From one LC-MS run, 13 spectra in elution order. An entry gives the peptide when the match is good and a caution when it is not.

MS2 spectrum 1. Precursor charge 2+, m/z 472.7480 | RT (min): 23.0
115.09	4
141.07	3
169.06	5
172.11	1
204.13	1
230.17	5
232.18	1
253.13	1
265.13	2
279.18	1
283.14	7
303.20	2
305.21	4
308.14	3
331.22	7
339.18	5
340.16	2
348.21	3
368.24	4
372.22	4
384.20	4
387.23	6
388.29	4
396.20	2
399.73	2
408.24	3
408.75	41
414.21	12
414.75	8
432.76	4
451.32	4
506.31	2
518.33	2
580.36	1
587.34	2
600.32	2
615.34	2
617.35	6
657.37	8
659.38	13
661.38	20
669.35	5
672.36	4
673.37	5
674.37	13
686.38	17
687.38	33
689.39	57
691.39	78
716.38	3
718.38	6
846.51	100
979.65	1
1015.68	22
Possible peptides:
1. (+42.01)-MVGFHRR: 90%
Calculated mass: 943.4810 Da
Mass error: +0.4 ppm
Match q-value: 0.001
Marked peaks: y2 = 331.22, y4 = 615.34, y5 = 672.36

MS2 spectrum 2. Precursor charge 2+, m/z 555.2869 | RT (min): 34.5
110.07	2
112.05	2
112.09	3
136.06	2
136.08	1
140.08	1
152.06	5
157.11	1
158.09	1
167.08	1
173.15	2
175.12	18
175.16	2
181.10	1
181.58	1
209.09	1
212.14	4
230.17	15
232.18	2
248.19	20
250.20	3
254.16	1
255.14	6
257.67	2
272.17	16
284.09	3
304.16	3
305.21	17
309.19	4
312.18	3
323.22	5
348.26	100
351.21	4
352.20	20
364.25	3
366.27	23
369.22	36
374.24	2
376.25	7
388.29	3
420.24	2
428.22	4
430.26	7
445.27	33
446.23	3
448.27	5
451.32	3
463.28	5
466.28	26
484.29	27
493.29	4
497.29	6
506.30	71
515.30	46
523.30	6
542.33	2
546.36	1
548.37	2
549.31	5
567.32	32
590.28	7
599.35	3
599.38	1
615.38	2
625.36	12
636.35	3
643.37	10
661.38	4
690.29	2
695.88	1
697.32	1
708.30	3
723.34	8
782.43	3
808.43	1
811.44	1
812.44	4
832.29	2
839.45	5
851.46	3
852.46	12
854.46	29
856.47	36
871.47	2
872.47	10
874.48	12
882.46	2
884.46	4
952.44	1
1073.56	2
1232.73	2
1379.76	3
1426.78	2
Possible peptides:
1. (+304.21)-AS(+79.97)PTPPR: 98%
Calculated mass: 1108.5603 Da
Mass error: -0.9 ppm
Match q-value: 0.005
Marked peaks: y1 = 175.12, y2 = 272.17, y3 = 369.22, y5 = 567.32, b1 = 376.25, y1-H2O = 157.11, y1-NH3 = 158.09, y2-H2O = 254.16, y2-NH3 = 255.14, y3-H2O = 351.21, y3-NH3 = 352.20, y5-H2O = 549.31, y6-H3PO4 = 636.35, b2-H3PO4 = 445.27, b3-H3PO4 = 542.33, b4-H3PO4 = 643.37, b4-H2O = 723.34, a1 = 348.26, prec-H3PO4++ = 506.30, imm R-NH3 = 112.09, cleaved tag = 305.21

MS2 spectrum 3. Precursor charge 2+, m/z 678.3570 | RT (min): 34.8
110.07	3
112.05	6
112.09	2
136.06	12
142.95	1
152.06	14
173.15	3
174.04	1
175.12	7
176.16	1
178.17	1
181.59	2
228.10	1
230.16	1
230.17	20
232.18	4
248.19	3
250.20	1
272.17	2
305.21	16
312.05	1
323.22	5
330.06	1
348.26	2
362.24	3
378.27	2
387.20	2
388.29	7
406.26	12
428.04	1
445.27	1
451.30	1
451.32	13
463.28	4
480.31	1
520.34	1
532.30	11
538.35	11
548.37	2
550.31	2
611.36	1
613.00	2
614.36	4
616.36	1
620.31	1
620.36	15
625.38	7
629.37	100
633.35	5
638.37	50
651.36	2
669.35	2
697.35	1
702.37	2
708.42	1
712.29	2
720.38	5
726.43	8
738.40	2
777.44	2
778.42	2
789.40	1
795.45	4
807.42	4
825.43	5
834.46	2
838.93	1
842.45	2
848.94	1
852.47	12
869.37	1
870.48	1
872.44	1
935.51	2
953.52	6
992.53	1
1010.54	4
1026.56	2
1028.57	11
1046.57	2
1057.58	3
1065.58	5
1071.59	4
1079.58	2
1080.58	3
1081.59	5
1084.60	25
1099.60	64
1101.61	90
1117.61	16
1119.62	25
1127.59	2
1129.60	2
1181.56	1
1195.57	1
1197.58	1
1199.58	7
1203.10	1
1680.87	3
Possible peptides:
1. (+304.21)-TGS(+79.97)TSSK(+304.21): 70%
2. (+304.21)-TGST(+79.97)SSK(+304.21): 20%
3. (+304.21)-TGSTS(+79.97)SK(+304.21): 5%
Marked peaks for the leading candidate: y1 = 451.32, y2 = 538.35, y3 = 625.38, y4 = 726.43, b1 = 406.26, b2 = 463.28, y2-H2O = 520.34, y4-H2O = 708.42, y5-H3PO4 = 795.45, y6-H3PO4 = 852.47, b2-H2O = 445.27, b3-H3PO4 = 532.30, b4-H3PO4 = 633.35, b5-H3PO4 = 720.38, b6-H3PO4 = 807.42, a1 = 378.27, prec-H3PO4++ = 629.37, prec-H2O++ = 669.35, cleaved tag = 305.21

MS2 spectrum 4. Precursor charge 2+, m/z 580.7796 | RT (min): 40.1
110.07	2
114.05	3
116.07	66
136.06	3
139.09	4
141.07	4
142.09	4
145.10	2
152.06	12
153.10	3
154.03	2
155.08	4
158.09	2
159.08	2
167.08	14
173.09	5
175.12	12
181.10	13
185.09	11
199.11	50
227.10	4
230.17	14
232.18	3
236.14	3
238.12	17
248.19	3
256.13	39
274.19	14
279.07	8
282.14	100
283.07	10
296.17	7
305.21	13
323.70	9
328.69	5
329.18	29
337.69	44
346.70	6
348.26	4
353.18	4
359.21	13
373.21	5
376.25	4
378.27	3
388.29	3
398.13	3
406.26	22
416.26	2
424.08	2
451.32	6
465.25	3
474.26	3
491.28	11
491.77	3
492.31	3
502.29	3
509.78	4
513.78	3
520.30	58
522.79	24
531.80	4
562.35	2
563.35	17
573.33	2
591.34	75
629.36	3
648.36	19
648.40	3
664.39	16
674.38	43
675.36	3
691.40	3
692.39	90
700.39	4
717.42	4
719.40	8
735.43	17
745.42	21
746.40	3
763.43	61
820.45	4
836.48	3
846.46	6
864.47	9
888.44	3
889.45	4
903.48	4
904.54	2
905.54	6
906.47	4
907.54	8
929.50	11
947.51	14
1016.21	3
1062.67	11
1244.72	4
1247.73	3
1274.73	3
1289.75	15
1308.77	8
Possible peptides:
1. (+304.21)-TNATATT(+79.97)P: 99%
Calculated mass: 1159.5447 Da
Mass error: -0.0 ppm
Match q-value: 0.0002
Marked peaks: y1 = 116.07, y3 = 398.13, b1 = 406.26, b2 = 520.30, b3 = 591.34, b4 = 692.39, b5 = 763.43, b6 = 864.47, y2-H3PO4 = 199.11, y2-H2O = 279.07, b2-H2O = 502.29, b3-H2O = 573.33, b4-H2O = 674.38, b4-NH3 = 675.36, b5-H2O = 745.42, b5-NH3 = 746.40, b6-H2O = 846.46, b7-H3PO4 = 947.51, a1 = 378.27, a2 = 492.31, a3 = 563.35, a4 = 664.39, a5 = 735.43, a6 = 836.48, int. AT-CO = 145.10, int. AT-H2O = 155.08, int. AT = 173.09, int. TT(+79.97) = 283.07, cleaved tag = 305.21

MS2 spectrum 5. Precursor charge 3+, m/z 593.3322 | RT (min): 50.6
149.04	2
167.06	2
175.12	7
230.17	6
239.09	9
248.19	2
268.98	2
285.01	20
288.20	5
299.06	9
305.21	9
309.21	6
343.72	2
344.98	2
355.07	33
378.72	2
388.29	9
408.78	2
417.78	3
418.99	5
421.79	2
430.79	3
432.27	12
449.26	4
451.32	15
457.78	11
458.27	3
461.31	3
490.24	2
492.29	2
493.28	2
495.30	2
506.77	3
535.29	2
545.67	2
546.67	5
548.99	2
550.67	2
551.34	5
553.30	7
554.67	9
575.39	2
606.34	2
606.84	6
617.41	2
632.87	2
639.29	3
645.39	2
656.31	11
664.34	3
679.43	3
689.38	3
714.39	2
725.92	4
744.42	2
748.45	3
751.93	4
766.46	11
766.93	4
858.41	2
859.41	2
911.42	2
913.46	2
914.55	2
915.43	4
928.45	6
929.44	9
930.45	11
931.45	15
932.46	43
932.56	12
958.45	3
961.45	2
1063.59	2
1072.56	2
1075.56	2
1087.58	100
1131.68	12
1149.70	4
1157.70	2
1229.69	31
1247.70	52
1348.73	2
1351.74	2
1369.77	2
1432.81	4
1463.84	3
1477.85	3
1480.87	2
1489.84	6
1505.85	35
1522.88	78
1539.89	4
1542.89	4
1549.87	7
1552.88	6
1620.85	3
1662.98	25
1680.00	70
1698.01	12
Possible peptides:
1. (+304.21)-RRS(+79.97)LDSLDK(+304.21): 55%
2. (+304.21)-RRS(+79.97)LDSIDK(+304.21): 35%
Marked peaks for the leading candidate: y1 = 451.32, y3 = 679.43, y4 = 766.46, b1 = 461.31, b2 = 617.41, b2++ = 309.21, b5++ = 506.77, b8++ = 664.34, y4-H2O = 748.45, y7-H3PO4 = 1063.59, b3-H3PO4++ = 343.72, b5-H3PO4 = 914.55, b5-H3PO4++ = 457.78, b8-H3PO4 = 1229.69, cleaved tag = 305.21

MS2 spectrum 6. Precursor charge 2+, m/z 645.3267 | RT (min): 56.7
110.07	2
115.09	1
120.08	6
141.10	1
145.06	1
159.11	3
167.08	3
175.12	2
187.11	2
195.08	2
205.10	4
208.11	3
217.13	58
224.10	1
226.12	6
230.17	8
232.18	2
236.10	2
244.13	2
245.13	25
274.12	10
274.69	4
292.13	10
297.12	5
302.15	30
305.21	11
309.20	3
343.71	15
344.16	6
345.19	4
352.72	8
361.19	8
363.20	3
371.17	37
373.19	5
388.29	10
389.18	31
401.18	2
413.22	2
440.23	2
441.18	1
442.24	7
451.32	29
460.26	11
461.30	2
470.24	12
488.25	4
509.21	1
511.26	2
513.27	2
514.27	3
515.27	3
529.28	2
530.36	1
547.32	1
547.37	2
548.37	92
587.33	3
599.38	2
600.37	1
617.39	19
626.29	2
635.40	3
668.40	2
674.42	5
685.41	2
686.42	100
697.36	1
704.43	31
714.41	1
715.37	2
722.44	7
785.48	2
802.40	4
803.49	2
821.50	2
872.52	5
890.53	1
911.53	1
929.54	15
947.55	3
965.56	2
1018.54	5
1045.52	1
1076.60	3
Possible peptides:
1. (+42.01)-GQLFSS(+79.97)PK(+304.21): 99%
Calculated mass: 1288.6389 Da
Mass error: -0.0 ppm
Marked peaks: y1 = 451.32, y2 = 548.37, y3 = 715.37, y4 = 802.40, b4 = 488.25, y2-H2O = 530.36, y3-H3PO4 = 617.39, y3-H2O = 697.36, y4-H3PO4 = 704.43, y4-H3PO4++ = 352.72, y6-NH3 = 1045.52, b4-H2O = 470.24, a4 = 460.26, imm F = 120.08, cleaved tag = 305.21

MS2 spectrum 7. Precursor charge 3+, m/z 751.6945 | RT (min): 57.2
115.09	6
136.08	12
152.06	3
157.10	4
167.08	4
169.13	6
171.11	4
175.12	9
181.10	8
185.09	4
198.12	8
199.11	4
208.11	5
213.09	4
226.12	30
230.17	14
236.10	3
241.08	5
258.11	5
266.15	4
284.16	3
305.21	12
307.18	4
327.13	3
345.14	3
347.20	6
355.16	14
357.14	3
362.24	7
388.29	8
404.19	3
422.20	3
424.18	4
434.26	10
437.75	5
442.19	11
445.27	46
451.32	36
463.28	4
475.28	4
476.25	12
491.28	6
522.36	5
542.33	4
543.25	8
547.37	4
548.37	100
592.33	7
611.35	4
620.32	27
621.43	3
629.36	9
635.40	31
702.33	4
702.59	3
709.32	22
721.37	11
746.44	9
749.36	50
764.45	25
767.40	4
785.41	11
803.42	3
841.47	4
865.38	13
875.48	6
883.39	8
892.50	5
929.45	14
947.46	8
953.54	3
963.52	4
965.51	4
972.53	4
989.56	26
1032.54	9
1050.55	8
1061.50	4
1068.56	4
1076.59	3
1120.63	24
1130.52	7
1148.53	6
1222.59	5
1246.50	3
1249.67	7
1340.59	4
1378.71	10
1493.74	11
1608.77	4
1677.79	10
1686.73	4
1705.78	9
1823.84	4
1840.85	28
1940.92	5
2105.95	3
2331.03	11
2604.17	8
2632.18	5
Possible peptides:
1. (+304.21)-GT(+79.97)PSSS(+79.97)PVSPQESPK(+304.21): 80%
2. (+304.21)-GT(+79.97)PSS(+79.97)SPVSPQESPK(+304.21): 15%
Marked peaks for the leading candidate: y1 = 451.32, y2 = 548.37, y3 = 635.40, y4 = 764.45, y5 = 892.50, y6 = 989.56, y7 = 1076.59, b1 = 362.24, b2 = 543.25, y4-H2O = 746.44, y5-NH3 = 875.48, y5-H2O++ = 437.75, y6-NH3 = 972.53, b2-H3PO4 = 445.27, b3-H3PO4 = 542.33, b4-H3PO4 = 629.36, b4-H2O = 709.32, b6-H3PO4 = 883.39, b9-H2O = 1246.50, int. PVS-H2O = 266.15, int. PVS = 284.16, int. QES-H2O = 327.13, int. QES = 345.14, int. PQE = 355.16, int. SPQE = 442.19, cleaved tag = 305.21

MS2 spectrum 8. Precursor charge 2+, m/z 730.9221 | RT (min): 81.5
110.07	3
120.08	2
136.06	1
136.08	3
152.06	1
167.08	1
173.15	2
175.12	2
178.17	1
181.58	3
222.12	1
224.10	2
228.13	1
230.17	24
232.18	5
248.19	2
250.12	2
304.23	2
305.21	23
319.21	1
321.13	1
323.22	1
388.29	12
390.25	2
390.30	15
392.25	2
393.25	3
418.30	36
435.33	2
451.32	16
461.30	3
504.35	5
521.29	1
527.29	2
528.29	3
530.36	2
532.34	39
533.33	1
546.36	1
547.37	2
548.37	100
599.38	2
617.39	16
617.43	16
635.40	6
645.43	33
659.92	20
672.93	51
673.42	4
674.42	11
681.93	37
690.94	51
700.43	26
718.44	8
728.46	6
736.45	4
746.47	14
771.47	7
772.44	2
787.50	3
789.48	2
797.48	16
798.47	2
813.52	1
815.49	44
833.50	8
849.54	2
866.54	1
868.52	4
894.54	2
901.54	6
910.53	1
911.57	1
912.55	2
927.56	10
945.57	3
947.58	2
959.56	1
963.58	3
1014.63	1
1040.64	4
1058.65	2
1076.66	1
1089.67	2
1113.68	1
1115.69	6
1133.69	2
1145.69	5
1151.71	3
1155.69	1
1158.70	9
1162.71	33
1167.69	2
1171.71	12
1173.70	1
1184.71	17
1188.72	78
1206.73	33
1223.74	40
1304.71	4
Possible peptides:
1. (+304.21)-LNLTS(+79.97)PK(+304.21): 95%
2. (+304.21)-LNLT(+79.97)SPK(+304.21): 5%
Calculated mass: 1459.8297 Da
Mass error: -0.0 ppm
Marked peaks for the leading candidate: y1 = 451.32, y2 = 548.37, b1 = 418.30, b2 = 532.34, b3 = 645.43, b4 = 746.47, y2-H2O = 530.36, y3-H3PO4 = 617.39, y4-H3PO4 = 718.44, y6-H3PO4 = 945.57, b4-H2O = 728.46, b5-H3PO4 = 815.49, b6-H3PO4 = 912.55, a1 = 390.30, a2 = 504.35, a3 = 617.43, prec-H3PO4++ = 681.93, cleaved tag = 305.21

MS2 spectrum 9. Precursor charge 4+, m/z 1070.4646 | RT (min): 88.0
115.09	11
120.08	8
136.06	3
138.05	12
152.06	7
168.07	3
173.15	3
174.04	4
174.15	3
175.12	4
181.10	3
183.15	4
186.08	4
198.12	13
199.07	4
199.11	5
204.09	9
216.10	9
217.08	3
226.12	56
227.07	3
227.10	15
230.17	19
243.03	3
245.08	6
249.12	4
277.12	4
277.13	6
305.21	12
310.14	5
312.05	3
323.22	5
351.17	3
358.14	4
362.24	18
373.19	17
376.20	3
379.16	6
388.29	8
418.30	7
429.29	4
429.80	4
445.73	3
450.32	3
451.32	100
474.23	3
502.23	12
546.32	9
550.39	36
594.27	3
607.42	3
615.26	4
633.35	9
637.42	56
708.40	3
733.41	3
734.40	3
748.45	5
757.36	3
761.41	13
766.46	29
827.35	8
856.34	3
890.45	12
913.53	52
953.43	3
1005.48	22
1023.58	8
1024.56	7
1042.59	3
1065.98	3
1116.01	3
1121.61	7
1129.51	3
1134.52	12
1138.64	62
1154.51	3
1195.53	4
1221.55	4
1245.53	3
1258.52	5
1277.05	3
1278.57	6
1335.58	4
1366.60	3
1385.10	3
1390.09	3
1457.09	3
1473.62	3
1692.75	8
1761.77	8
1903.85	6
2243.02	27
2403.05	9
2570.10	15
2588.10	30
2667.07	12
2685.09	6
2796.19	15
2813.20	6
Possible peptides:
1. (+304.21)-GPSSQEDESGGLEDS(+79.97)PDRGAC(+57.02)ST(+79.97)PEMPQFESVK(+304.21): 75%
2. (+304.21)-GPSSQEDESGGLEDS(+79.97)PDRGAC(+57.02)S(+79.97)TPEMPQFESVK(+304.21): 20%
Marked peaks for the leading candidate: y1 = 451.32, y2 = 550.39, y3 = 637.42, y4 = 766.46, y5 = 913.53, y7 = 1138.64, b1 = 362.24, b3 = 546.32, b4 = 633.35, b5 = 761.41, b6 = 890.45, b7 = 1005.48, b8 = 1134.52, b9 = 1221.55, b10 = 1278.57, b14 = 1692.75, b21++ = 1258.52, y4-H2O = 748.45, y6-H2O = 1023.58, y6-NH3 = 1024.56, y7-NH3 = 1121.61, y13-H2O++ = 953.43, y18-NH3 = 2403.05, y20-NH3 = 2685.09, b15-H3PO4 = 1761.77, b20-H3PO4++ = 1129.51, a5 = 733.41, int. PQ-CO = 198.12, int. ES-H2O = 199.07, int. PE-CO = 199.11, int. SQ = 216.10, int. ES = 217.08, int. PQ = 226.12, int. ED-H2O = 227.07, int. PE = 227.10, int. ED = 245.08, int. FE-CO = 249.12, int. FE = 277.12, int. PEM = 358.14, int. PQF = 373.19, int. PQFE = 502.23, imm F = 120.08, cleaved tag = 305.21

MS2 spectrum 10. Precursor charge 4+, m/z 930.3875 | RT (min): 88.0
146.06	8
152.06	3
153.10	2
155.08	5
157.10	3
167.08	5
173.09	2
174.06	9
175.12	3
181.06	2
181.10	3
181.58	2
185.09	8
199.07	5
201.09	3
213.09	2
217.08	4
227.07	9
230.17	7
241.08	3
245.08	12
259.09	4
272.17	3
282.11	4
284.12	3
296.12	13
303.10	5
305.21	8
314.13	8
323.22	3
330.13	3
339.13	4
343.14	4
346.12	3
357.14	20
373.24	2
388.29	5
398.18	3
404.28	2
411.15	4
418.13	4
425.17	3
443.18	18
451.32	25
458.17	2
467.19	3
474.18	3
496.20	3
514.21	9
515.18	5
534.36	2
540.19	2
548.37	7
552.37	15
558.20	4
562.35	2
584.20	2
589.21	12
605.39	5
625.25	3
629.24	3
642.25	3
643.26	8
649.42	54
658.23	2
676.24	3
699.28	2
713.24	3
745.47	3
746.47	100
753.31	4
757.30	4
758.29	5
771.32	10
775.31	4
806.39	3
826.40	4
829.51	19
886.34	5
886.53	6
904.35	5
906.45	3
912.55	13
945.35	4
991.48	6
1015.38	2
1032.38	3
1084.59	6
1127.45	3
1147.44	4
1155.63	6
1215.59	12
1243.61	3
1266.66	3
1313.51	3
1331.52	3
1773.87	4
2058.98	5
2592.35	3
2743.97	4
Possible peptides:
1. (+42.01)-MEDPSEEAEQPSGDPGMGMDSVEAGDTT(+79.97)PPTK(+304.21): 75%
2. (+42.01)-MEDPS(+79.97)EEAEQPSGDPGMGMDSVEAGDTTPPTK(+304.21): 5%
Marked peaks for the leading candidate: y1 = 451.32, y2 = 552.37, y3 = 649.42, y4 = 746.47, b1 = 174.06, b2 = 303.10, b3 = 418.13, b4 = 515.18, y2-H2O = 534.36, y5-H3PO4 = 829.51, b5-H2O = 584.20, b6-H2O = 713.24, a1 = 146.06, int. PSE-H2O = 296.12, int. PSE = 314.13, int. EEA = 330.13, int. PGMG = 343.14, int. SEE = 346.12, int. PSGD = 357.14, int. PSEE = 443.18, int. PGMGM = 474.18, int. PSEEA = 514.21, int. PGMGMD = 589.21, int. PSEEAE = 643.26, cleaved tag = 305.21

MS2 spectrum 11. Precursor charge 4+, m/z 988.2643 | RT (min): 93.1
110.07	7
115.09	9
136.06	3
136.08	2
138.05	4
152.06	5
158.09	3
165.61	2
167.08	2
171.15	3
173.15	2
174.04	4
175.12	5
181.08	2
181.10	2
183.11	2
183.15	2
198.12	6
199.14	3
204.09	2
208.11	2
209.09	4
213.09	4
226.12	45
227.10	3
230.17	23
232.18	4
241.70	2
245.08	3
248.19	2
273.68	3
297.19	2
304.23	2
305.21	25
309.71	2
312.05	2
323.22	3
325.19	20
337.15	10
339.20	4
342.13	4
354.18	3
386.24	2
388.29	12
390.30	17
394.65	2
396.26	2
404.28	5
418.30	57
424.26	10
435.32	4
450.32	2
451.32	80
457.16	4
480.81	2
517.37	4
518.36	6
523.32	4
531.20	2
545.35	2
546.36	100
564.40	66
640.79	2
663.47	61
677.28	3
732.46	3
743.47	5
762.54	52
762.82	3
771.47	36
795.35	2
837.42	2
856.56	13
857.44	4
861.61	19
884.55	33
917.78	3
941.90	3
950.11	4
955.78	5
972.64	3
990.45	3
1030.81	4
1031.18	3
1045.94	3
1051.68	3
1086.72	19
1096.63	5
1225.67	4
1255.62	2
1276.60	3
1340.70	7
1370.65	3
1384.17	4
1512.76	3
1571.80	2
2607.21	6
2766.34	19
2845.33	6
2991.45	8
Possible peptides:
1. (+304.21)-IQPQLPDEDGNHS(+79.97)DK(+304.21)EDEQPQVVVLK(+304.21): 99%
Calculated mass: 3949.0292 Da
Mass error: -0.3 ppm
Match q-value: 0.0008
Marked peaks: y1 = 451.32, y2 = 564.40, y3 = 663.47, y4 = 762.54, y5 = 861.61, y7 = 1086.72, b1 = 418.30, b2 = 546.36, b4 = 771.47, b5 = 884.55, b7 = 1096.63, b8 = 1225.67, b9 = 1340.70, b17 = 2607.21, y6-NH3 = 972.64, b19-H3PO4 = 2766.34, b21-H3PO4 = 2991.45, a1 = 390.30, a2 = 518.36, a4 = 743.47, a5 = 856.56, int. VV-CO = 171.15, int. QP-CO = 198.12, int. VV = 199.14, int. PD = 213.09, int. QP = 226.12, int. DE = 245.08, int. PQV = 325.19, int. PQL = 339.20, int. PDE = 342.13, int. QPQ = 354.18, int. PQVV = 424.26, int. PDED = 457.16, int. PQVVV = 523.32, imm H = 110.07, cleaved tag = 305.21

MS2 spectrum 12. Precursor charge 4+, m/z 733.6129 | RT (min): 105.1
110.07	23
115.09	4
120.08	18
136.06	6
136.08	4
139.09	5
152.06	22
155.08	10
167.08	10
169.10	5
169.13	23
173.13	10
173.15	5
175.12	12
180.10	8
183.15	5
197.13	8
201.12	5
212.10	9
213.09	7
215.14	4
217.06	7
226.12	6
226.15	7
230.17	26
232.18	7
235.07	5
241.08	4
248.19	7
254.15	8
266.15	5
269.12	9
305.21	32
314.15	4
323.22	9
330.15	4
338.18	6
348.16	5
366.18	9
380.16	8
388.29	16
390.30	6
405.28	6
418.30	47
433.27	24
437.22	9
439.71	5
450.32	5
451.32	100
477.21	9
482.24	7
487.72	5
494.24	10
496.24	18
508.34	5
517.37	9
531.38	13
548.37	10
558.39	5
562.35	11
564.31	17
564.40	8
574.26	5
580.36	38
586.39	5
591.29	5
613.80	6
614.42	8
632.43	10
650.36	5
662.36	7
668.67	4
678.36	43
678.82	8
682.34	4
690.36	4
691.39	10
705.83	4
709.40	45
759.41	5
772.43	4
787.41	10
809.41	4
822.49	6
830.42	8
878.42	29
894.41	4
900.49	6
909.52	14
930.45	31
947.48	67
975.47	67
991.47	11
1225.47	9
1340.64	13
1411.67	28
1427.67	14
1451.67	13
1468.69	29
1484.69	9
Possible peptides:
1. (+304.21)-QMNMS(+79.97)PPPGNAGPVIM(+15.99)SLEEK(+304.21): 99%
Calculated mass: 2930.4238 Da
Mass error: -0.5 ppm
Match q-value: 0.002
Marked peaks: y1 = 451.32, y2 = 580.36, y3 = 709.40, y4 = 822.49, y5 = 909.52, b1 = 433.27, b2 = 564.31, b3 = 678.36, y2-H2O = 562.35, y3-H2O = 691.39, b5-H3PO4 = 878.42, b6-H3PO4 = 975.47, b10-H3PO4 = 1340.64, b11-H3PO4 = 1411.67, b12-H3PO4 = 1468.69, a1 = 405.28, a3 = 650.36, int. AGP = 226.12, int. GPV = 254.15, int. PGN = 269.12, int. IM(+15.99)S-H2O = 330.15, int. IM(+15.99)S = 348.16, int. PPGN = 366.18, int. PPGNA = 437.22, int. PPGNAG = 494.24, cleaved tag = 305.21

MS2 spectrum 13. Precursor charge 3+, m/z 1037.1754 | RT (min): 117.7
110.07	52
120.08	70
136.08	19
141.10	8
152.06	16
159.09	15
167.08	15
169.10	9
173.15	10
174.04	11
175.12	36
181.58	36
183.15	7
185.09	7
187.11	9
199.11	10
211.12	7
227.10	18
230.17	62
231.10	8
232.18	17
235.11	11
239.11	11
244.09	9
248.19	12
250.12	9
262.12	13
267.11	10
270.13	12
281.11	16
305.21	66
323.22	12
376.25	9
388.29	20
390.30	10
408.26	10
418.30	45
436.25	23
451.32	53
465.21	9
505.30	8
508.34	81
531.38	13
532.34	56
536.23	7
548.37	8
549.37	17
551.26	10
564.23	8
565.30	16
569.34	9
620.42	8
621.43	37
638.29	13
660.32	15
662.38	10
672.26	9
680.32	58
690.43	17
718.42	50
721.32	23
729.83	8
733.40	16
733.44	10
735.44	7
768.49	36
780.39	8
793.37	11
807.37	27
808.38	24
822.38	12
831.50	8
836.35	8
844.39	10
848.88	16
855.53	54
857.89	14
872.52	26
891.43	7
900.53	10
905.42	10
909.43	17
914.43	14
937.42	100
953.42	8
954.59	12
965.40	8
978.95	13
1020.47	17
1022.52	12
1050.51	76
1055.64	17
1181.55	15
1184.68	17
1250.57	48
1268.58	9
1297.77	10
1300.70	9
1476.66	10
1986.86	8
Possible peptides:
1. (+304.21)-MEDQELMS(+79.97)PEHTLETVSFLGK(+304.21): 90%
2. (+304.21)-MEDQELMSPEHT(+79.97)LETVSFLGK(+304.21): 5%
Calculated mass: 3108.5046 Da
Mass error: -0.1 ppm
Marked peaks for the leading candidate: y1 = 451.32, y2 = 508.34, y3 = 621.43, y4 = 768.49, y5 = 855.53, y6 = 954.59, y7 = 1055.64, y8 = 1184.68, y9 = 1297.77, b1 = 436.25, b2 = 565.30, b3 = 680.32, b4 = 808.38, b5 = 937.42, b6 = 1050.51, b7 = 1181.55, b8-H3PO4 = 1250.57, b10-H3PO4 = 1476.66, b11-H3PO4++ = 807.37, b12-H3PO4++ = 857.89, b13-H3PO4++ = 914.43, b14-H3PO4++ = 978.95, a1 = 408.26, a4 = 780.39, a5 = 909.43, a6 = 1022.52, int. VS-H2O = 169.10, int. VS = 187.11, int. PE-CO = 199.11, int. HT-CO = 211.12, int. PE = 227.10, int. ET = 231.10, int. SF = 235.11, int. HT = 239.11, int. DQ = 244.09, int. EH = 267.11, int. PEHT = 465.21, imm H = 110.07, imm F = 120.08, cleaved tag = 305.21

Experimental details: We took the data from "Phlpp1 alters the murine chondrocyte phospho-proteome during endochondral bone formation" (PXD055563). Sample from Mus musculus. Sample conditions: material: chondrocytes; extract: phosphopeptide enriched (Fe-NTA); fraction: 09. enzyme=trypsin. Recorded on Orbitrap Fusion Lumos.